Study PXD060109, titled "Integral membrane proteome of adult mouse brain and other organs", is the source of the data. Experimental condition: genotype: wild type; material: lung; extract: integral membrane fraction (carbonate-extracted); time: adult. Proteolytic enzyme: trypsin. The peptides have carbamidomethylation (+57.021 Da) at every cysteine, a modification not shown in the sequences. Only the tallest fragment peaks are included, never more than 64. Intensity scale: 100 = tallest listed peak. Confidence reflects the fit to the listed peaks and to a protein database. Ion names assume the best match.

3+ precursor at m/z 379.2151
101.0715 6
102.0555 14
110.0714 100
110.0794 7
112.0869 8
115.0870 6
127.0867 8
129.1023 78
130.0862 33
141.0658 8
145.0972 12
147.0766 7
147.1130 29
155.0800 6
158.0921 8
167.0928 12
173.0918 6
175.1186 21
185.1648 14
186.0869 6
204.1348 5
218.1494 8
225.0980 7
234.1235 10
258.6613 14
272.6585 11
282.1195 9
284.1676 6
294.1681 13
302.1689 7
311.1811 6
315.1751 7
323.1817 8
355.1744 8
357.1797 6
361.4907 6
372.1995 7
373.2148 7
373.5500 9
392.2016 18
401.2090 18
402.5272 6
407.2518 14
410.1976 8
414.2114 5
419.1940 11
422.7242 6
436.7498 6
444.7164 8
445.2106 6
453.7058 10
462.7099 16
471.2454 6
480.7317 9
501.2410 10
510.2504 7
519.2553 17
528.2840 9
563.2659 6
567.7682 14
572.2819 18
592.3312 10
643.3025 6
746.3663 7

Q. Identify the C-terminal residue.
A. Lysine [K].

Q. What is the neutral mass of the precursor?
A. Mass (neutral) 1134.623 Da, computed as (m/z − 1.00728) × 3.

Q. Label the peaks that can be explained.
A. 110.0714 (imm. H), 112.0869 (imm. R-NH3), 129.1023 (y1-H2O), 130.0862 (y1-NH3), 147.1130 (y1), 218.1494 (y2), 272.6585 (b4(2+)), 294.1681 (b2), 323.1817 (b5(2+)), 373.2148 (p-H2O(3+)), 373.5500 (p-H2O(3+)+i), 401.2090 (b7-H2O(2+)), 407.2518 (b3), 592.3312 (y6)

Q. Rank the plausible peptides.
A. {"RHLHTSSVAK": "99%"}

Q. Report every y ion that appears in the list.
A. y1, y2 and y6.